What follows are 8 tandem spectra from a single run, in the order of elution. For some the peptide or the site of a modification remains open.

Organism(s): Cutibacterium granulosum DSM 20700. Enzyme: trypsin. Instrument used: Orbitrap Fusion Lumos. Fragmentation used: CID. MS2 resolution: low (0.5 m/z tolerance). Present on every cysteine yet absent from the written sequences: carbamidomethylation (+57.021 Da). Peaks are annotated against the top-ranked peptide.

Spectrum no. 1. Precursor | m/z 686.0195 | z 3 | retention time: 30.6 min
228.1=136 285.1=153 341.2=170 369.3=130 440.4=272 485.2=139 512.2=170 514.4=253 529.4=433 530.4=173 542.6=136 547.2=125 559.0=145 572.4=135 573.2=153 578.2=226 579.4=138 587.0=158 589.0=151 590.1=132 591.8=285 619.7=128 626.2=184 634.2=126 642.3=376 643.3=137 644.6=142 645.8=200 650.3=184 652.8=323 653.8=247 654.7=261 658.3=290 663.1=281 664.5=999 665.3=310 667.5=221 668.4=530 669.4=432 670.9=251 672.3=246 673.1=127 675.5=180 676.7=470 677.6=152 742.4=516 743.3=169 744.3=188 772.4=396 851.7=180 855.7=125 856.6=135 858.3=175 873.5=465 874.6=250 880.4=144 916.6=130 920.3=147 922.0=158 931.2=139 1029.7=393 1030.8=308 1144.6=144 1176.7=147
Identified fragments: nothing assigned
Peptide: unassigned

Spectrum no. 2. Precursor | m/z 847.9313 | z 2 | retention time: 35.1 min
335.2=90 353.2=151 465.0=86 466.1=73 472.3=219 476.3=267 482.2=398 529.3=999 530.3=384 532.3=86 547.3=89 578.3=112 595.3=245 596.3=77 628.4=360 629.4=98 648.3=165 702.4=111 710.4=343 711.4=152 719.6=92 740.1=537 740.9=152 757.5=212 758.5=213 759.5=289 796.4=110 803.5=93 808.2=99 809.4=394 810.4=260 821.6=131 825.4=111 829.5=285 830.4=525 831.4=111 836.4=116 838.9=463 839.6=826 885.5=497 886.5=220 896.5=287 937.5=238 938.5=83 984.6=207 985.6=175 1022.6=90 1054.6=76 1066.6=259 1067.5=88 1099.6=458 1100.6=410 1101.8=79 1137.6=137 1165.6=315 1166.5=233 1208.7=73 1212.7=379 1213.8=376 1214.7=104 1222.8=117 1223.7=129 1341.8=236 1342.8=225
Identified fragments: nothing assigned
Peptide: unidentified

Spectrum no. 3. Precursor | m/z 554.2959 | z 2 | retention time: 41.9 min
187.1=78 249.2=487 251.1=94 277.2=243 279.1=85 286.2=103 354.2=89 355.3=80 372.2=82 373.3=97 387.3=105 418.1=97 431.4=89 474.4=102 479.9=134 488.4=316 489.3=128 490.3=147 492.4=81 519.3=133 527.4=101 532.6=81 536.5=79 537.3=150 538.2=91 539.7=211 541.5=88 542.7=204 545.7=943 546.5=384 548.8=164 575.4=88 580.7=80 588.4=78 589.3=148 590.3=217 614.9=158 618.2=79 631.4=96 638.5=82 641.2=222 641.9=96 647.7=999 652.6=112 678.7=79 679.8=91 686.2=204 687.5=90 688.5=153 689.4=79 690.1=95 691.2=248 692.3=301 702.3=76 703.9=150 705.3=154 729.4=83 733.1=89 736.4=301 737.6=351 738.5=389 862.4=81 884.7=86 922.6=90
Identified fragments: 354.2: b4-H2O | 372.2: b4 | 490.3: y4 | 519.3: b5 | 545.7: precursor-H2O++ | 589.3: y5 | 618.2: b6 | 736.4: y6 | 922.6: y8
Peptide: ANSVFVDISR 85% or something unlisted 15%
Mods: none; Calculated mass: 1106.5720 Da

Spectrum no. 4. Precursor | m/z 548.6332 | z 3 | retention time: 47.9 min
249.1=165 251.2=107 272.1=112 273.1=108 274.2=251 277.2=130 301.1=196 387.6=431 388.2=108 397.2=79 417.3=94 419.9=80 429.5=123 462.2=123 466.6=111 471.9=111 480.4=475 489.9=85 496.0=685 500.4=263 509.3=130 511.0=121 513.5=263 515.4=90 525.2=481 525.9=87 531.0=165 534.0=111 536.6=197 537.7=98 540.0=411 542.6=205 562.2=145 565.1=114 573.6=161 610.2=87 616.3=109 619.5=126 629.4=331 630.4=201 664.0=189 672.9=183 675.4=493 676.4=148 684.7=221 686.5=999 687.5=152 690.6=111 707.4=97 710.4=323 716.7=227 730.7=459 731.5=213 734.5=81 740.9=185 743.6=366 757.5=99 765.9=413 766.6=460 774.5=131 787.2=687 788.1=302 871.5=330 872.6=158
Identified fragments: nothing assigned
Peptide: no peptide assigned

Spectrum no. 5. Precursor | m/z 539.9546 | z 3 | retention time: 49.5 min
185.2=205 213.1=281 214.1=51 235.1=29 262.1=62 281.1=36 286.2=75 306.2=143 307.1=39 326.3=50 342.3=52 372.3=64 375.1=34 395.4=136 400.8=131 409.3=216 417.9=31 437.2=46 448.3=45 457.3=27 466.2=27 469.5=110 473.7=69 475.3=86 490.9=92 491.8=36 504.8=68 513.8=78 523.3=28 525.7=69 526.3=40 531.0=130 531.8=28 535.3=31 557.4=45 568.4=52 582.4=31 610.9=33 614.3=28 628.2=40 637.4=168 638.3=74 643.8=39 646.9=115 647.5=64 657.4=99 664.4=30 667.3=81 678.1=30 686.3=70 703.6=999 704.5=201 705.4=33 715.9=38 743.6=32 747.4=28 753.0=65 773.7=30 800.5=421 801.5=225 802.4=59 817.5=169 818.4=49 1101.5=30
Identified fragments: 185.2: a2 | 213.1: b2 | 306.2: y2 | 326.3: b3 | 437.2: b4-H2O | 469.5: y12+++ | 535.3: b10++ | 568.4: b5 | 582.4: y10++ | 646.9: y11++ | 703.6: y12++ | 753.0: y13++
Peptide: LVIELDGETVKDMR 85% or something unlisted 15%
Mods: none; Calculated mass: 1616.8444 Da; Protein: NADH-quinone oxidoreductase subunit D (nuoD, U1FBF2)

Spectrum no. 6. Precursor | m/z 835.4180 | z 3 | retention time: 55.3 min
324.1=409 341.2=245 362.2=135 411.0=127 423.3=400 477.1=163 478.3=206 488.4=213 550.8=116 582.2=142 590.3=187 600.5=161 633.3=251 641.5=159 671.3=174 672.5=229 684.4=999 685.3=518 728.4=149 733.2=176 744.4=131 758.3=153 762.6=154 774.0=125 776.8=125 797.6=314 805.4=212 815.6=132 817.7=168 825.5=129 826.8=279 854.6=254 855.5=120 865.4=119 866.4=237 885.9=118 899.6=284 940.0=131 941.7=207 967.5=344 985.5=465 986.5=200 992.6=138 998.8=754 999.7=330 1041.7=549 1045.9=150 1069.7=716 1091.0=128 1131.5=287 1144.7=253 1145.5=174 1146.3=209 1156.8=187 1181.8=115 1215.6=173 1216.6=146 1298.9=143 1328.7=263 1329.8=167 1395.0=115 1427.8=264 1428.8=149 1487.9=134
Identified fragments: 324.1: b2 | 423.3: b3 | 590.3: y18+++ | 633.3: y7 | 671.3: y14++ | 744.4: y8-H2O | 762.6: y8 | 826.8: y17++ | 899.6: y9 | 1041.7: y21++ | 1091.0: y22++ | 1156.8: y12 or b23-H2O++
Peptide: WHVGEQDALQALGSLHESTGVGGR 90%
Mods: none; Calculated mass: 2503.2204 Da

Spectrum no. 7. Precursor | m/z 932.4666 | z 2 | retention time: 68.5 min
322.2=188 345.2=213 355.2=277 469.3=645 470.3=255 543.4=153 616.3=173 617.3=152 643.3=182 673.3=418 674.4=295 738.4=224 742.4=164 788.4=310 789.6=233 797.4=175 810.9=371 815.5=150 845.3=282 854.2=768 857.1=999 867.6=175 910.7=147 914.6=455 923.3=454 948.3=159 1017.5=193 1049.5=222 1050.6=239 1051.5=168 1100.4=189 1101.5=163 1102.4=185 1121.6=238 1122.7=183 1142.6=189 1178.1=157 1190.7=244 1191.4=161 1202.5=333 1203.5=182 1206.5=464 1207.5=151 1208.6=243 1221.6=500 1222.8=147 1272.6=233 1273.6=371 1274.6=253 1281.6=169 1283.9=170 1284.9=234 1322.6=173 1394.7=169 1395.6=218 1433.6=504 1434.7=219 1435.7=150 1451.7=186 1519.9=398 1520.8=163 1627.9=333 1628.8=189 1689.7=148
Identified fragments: 355.2: y3-H2O | 643.3: b6 | 738.4: y6 | 797.4: b8 | 867.6: y7 | 923.3: precursor-H2O++ | 1049.5: y9-H2O | 1050.6: y9-NH3 | 1051.5: y9-NH3 13C | 1221.6: y11 | 1222.8: y11 13C | 1451.7: y13 | 1689.7: b16
Peptide: TVVIDDPGSLESFMTPR 55% or something unlisted 45%

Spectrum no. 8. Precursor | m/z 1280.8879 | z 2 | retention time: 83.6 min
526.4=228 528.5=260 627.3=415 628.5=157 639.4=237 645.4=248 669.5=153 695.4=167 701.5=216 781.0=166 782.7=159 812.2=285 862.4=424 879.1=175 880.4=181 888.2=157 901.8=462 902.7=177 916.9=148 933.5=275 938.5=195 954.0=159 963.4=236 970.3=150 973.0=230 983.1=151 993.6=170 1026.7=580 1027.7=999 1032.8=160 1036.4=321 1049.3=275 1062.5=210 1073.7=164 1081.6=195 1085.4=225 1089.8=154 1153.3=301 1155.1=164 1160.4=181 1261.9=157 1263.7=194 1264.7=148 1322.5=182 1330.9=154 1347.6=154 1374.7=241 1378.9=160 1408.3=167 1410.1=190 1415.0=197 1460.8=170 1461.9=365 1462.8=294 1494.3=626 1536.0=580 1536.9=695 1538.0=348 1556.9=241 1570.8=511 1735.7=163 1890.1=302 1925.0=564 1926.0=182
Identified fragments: nothing assigned
Peptide: not identified